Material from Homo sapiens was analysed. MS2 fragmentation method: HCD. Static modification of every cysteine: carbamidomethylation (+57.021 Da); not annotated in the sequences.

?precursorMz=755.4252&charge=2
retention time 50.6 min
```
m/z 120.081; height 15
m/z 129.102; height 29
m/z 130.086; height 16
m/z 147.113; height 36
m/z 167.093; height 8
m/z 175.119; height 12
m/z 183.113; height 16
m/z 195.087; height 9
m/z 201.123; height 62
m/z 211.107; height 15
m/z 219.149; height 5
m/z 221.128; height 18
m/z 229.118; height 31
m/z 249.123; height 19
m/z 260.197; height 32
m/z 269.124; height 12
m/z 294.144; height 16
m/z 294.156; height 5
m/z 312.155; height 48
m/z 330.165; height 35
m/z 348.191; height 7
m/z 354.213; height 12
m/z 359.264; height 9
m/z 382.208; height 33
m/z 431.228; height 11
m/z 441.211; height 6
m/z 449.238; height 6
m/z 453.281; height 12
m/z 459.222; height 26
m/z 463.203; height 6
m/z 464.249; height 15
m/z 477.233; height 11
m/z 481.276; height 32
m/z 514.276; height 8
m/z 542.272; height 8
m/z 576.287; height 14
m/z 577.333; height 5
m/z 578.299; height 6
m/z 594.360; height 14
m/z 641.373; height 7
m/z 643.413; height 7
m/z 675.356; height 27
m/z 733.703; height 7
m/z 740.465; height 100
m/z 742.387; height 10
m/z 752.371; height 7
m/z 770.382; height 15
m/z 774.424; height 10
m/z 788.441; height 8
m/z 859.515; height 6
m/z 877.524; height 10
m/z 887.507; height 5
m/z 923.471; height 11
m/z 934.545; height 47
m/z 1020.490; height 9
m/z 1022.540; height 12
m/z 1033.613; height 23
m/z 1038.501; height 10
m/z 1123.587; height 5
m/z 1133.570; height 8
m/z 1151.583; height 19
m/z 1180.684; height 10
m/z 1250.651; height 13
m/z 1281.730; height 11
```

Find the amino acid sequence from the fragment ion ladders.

The precursor at m/z 755.4252 with charge 2+ has a neutral mass of 1508.836 Da.

The y series is read from the C-terminus and starts from water plus a proton (19.018):
y1 147.113: +128.095 = K
y2 260.197: +113.084 = L/I
y3 359.264: +99.067 = V
y(n) 643.413: +284.149 = possibly Q + R
y(n) 740.465: +97.052 = P
y(n) 877.524: +137.059 = H
y(n) 934.545: +57.021 = G
y(n) 1033.613: +99.068 = V
y(n) 1180.684: +147.071 = F
y(n) 1281.730: +101.046 = T
Difference between MH+ and the last y ion: 228.11 = possibly D + L/I, or E + V, or M + P

From a start of one proton (1.007), the b ions read from the N-terminal end:
b2 229.118: +228.111 = possibly D + L/I, or E + V, or M + P
b3 330.165: +101.047 = T
b4 477.233: +147.068 = F
b(n) 770.382: +293.149 = possibly H + R
b(n) 1038.501: +268.119 = possibly H + M
b(n) 1151.583: +113.082 = L/I
b(n) 1250.651: +99.068 = V
Between the last b ion and the whole peptide (MH+ - H2O): 241.18 = possibly K + L/I

From b 1038.501, y 643.413 and the neutral mass: 171.06 = possibly G + N

Partial sequence: [228.111 Da]TFVGHP[171.06 Da]LVLK. Any L could be I.

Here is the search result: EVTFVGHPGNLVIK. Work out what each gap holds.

EV weighs 228.111, for the gap of 228.111.
GN weighs 171.064, for the gap of 171.06.
Total: 1508.835 Da calculated, 1508.836 Da from the precursor.

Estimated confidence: firm
Fragment annotation: 120.081 = imm(F), 129.102 = y(1)-H2O, 130.086 = y(1)-NH3, 147.113 = y(1), 167.093 = int GH-CO, 195.087 = int GH, 201.123 = a(2), 211.107 = b(2)-H2O, 221.128 = int TF-CO, 229.118 = b(2), 249.123 = int TF, 260.197 = y(2), 269.124 = int PGN, 294.156 = int VGH, 312.155 = b(3)-H2O, 330.165 = b(3), 348.191 = int VTF, 359.264 = y(3), 382.208 = int PGNL, 449.238 = a(4), 459.222 = b(4)-H2O, 477.233 = b(4), 481.276 = int PGNLV, 594.360 = int PGNLVI, 641.373 = y(12)²⁺, 643.413 = y(6), 740.465 = y(7), 742.387 = a(7), 752.371 = b(7)-H2O, 770.382 = b(7), 877.524 = y(8), 934.545 = y(9), 1020.490 = b(10)-H2O, 1033.613 = y(10), 1038.501 = b(10), 1123.587 = a(11), 1133.570 = b(11)-H2O, 1151.583 = b(11), 1180.684 = y(11), 1250.651 = b(12), 1281.730 = y(12)